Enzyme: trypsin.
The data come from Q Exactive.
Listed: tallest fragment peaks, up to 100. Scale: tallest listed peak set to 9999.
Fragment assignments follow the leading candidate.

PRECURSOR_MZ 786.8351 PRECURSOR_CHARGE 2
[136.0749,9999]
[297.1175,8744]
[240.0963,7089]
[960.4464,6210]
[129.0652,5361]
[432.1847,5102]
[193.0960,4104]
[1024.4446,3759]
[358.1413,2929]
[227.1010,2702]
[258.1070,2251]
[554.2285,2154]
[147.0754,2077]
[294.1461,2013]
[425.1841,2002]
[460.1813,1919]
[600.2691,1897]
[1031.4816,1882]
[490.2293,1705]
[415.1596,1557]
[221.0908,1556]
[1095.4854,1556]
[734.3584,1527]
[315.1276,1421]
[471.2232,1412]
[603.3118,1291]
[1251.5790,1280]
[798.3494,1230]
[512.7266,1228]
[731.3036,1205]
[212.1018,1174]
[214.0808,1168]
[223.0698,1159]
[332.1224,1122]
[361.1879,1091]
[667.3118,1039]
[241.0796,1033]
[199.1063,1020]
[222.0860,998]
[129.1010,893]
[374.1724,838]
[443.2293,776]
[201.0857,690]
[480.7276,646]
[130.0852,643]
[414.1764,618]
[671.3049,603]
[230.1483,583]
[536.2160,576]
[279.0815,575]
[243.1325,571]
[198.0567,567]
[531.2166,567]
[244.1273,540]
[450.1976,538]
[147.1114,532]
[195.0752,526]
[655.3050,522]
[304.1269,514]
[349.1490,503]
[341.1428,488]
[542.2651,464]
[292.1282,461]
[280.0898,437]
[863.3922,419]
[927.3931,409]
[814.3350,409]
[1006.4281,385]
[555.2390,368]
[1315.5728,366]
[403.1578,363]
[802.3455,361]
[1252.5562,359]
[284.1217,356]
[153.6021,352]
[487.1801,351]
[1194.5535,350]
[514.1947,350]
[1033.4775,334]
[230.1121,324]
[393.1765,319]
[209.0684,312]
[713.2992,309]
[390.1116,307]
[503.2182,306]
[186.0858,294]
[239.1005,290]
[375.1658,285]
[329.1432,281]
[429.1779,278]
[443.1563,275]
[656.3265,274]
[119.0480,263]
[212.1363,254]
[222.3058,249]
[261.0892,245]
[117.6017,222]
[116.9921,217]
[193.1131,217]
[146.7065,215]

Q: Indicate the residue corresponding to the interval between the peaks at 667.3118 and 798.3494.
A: That is a gap of 131.0376, so it matches methionine (M) (residue mass 131.0405).

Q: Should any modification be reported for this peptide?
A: Yes, it is modified: oxidation on M12.

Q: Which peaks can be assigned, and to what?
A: 129.1010 = y1-H2O, 130.0852 = y1-NH3, 136.0749 = imm(Y), 147.1114 = y1, 186.0858 = internal-QG, 193.0960 = internal-GY-CO, 199.1063 = internal-PE-CO, 221.0908 = internal-GY, 227.1010 = internal-PE, 230.1121 = a2, 230.1483 = y2-CH4SO, 240.0963 = b2-H2O, 241.0796 = b2-NH3, 243.1325 = internal-IE, 258.1070 = b2, 261.0892 = internal-EM, 279.0815 = internal-MM[+15.9949], 292.1282 = internal-GYA, 294.1461 = y2, 297.1175 = b3-H2O, 315.1276 = b3, 349.1490 = internal-QGY, 358.1413 = internal-PEM, 361.1879 = y3-CH4SO, 374.1724 = internal-EMI, 425.1841 = y3, 429.1779 = internal-APEM, 460.1813 = b4-H2O, 471.2232 = internal-PEMI, 480.7276 = y8-CH4SO 2+, 490.2293 = y4-CH4SO, 512.7266 = y8 2+, 531.2166 = b5-H2O, 536.2160 = y4-H2O, 554.2285 = y4, 600.2691 = internal-PEMIE, 603.3118 = y5-CH4SO, 667.3118 = y5, 731.3036 = internal-PEMIEM, 734.3584 = y6-CH4SO, 798.3494 = y6, 863.3922 = y7-CH4SO, 927.3931 = y7, 960.4464 = y8-CH4SO, 1006.4281 = y8-H2O, 1024.4446 = y8, 1031.4816 = y9-CH4SO, 1095.4854 = y9, 1194.5535 = y10-CH4SO, 1315.5728 = y11

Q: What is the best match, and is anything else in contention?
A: EQGYAPEMIEMM[+15.9949]K
Confidence: 95%

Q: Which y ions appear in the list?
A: y1, y2, y3, y4, y5, y6, y7, y8, y9 and y11.